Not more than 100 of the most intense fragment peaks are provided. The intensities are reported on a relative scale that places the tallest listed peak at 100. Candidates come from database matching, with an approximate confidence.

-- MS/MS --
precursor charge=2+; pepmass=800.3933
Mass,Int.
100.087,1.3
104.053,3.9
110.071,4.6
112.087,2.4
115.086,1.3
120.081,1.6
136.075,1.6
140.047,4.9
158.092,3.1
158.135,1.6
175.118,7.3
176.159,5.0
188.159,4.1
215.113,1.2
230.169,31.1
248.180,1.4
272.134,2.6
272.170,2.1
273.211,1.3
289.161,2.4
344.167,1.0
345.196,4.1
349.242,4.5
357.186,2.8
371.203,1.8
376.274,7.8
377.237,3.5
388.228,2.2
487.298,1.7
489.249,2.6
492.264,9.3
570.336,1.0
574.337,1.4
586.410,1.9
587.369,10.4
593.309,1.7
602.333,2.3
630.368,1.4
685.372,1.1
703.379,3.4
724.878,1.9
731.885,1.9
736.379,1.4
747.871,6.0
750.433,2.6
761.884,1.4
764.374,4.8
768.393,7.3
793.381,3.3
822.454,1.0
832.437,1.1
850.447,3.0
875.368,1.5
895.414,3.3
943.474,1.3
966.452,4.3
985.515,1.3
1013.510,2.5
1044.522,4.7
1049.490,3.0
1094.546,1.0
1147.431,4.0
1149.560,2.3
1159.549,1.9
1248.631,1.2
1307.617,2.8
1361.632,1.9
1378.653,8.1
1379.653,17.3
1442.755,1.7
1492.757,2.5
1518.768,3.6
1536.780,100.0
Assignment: [TMT6plex]-FDTGNMAM[Oxidation]VVGGR [99%]
Mods: a TMT 6/10/11-plex tag on the N-terminus and oxidation on M8
Molecular formula: C64[13C]4H111N18[15N]O21S2
Calculated mass: 1598.7748 Da
Intensity explained: 32%
Backbone bonds with an ion: 10 of 12
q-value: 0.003
Protein's organism: Nematostella vectensis
Precursor neutral mass: 1598.772 Da
Residues the ladder does not order: G4-N5
Labelled peaks:
mz,ion
104.053,imm. M
112.087,imm. R-NH3
120.081,imm. F
158.092,y1-NH3
175.118,y1
215.113,y2-NH3
230.169,cleaved tag
272.134,y3-NH3
289.161,y3
349.242,a1
371.203,y4-NH3
377.237,b1
388.228,y4
487.298,y5
492.264,b2
570.336,y6-CH4SO
593.309,b3
736.379,a5
764.374,b5
768.393,prec-CH4SO++
895.414,b6
943.474,y10-CH4SO
966.452,b7
1044.522,y11-CH4SO
1049.490,b8-CH4SO
1159.549,y12-CH4SO

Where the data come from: The sample analysed here came from Nematostella vectensis. The sample: material: decellularized mesoglea (extracellular matrix). Digest: trypsin. Spectra from Q Exactive.